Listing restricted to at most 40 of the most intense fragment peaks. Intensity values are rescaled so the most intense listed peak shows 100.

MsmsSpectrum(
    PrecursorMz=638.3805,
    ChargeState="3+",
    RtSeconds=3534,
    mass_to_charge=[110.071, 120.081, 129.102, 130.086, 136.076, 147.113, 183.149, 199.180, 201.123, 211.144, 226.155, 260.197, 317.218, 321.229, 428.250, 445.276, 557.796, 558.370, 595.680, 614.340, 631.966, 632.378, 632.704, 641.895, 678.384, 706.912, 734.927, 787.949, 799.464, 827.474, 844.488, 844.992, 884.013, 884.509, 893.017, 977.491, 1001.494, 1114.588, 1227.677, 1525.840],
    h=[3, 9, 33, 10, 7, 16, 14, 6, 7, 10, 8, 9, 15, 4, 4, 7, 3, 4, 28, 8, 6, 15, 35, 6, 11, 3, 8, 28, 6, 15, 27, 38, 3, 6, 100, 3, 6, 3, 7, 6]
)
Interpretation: KPLYENLRDILLQGLK [very strong]
Mods: none
Monoisotopic mass: 1912.1146 Da
Precursor mass error: +2.7 ppm
Protein match: Serine/threonine-protein kinase VRK1 (VRK1, Q99986)
Position in protein: 314-329
Neutral mass: 1912.120 Da
Labelled peaks: y1 147.11, y2 260.20, y3 317.22, y4 445.28, y11^2 641.90, y13^2 787.95, y14^2 844.49, y15^2 893.02, y15^3 595.68, b2 226.16, b11^2 678.38, b12^2 734.93, b14^2 827.47, b15^2 884.01, y1-H2O 129.10, y1-NH3 130.09, y4-NH3 428.25, y15-NH3^2 884.51, b3-H2O 321.23, precursor-H2O^3 632.38, precursor-NH3^3 632.70, int(PL-CO) 183.15, int(PL) 211.14, imm(Y) 136.08, y14^2 M+1 844.99

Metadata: The sample was obtained from Homo sapiens. Fragmentation type: HCD.